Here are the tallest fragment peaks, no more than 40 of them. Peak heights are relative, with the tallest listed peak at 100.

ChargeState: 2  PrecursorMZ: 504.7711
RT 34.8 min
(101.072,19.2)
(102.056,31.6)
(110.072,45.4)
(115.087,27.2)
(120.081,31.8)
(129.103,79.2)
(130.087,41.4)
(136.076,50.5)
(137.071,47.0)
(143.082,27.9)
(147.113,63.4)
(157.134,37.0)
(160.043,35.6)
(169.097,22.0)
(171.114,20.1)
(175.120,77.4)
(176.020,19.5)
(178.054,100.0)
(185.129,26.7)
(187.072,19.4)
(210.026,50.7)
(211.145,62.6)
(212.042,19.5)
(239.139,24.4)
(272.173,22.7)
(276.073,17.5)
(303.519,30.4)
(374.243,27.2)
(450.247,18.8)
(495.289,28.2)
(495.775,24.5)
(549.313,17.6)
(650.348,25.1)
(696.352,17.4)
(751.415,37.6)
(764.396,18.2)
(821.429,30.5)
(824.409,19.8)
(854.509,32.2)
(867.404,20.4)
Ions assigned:
175.120  y1
450.247  y3
549.313  y4
696.352  y5
824.409  y6
185.129  b2
157.134  a2
101.072  imm Q
120.081  imm F
Top hit: IAQM(ox)VFQR (confidence 0.99)
Mods: oxidation on M4 | Formula: C44H73N13O12S | Calculated mass: 1007.5222 Da | Precursor mass error: +5.4 ppm | Intensity explained: 19% | Observed mass: 1007.528 Da | Order taken from the database: I1-A2, F6-Q7

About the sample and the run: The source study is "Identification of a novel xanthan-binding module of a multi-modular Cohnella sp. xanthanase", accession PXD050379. The sample was prepared from Cohnella sp. Sample conditions: strain: 56 VKM B-36720; genome: JAZDQE000000000; material: culture supernatant (secretome); extract: in-gel tryptic digest. The proteins were cleaved with trypsin. Data were collected with HCD fragmentation on Q Exactive HF.